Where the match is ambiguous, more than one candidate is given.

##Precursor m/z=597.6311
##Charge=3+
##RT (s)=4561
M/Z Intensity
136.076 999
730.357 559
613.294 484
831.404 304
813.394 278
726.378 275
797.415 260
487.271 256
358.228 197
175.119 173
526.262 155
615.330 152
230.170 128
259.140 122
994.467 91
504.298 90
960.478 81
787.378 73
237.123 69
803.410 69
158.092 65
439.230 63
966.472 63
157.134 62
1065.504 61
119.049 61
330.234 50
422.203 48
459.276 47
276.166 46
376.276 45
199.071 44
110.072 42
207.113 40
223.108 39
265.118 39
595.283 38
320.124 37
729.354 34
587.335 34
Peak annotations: 175.119 y1 +R, 276.166 y2 +T, 439.230 y3 +Y, 526.262 y4 +S, 613.294 y5 +S, 726.378 y6 +L, 797.415 y7 +A, 960.478 y8 +Y, 358.228 b1 +(+229.16)-Q, 487.271 b2 +E, 615.330 b3 +Q, 730.357 b4 +D, 831.404 b5 +T, 994.467 b6 +Y, 1065.504 b7 +A, 158.092 y1-NH3, 259.140 y2-NH3, 422.203 y3-NH3, 595.283 y5-H2O, 813.394 b5-H2O, 330.234 a1, 459.276 a2, 587.335 a3, 803.410 a5, 966.472 a6, 237.123 int TY-CO, 265.118 int TY, 136.076 imm Y, 230.170 whole tag
Plausible peptides: {"(+229.16)-QEQDTYALSSYTR": "very high"}
Modified residues: a TMT 6/10/11-plex tag on the N-terminus; Calculated mass: 1789.8685 Da; Mass error: +1.6 ppm; Share of listed intensity explained: 90%; Cleavages seen: 12 of 12; Species: Mus musculus; Measured neutral mass: 1789.871 Da

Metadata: The sample originates from Mus musculus. Proteins were cut into peptides with trypsin. Precursors were fragmented using HCD; instrument: Q Exactive HF.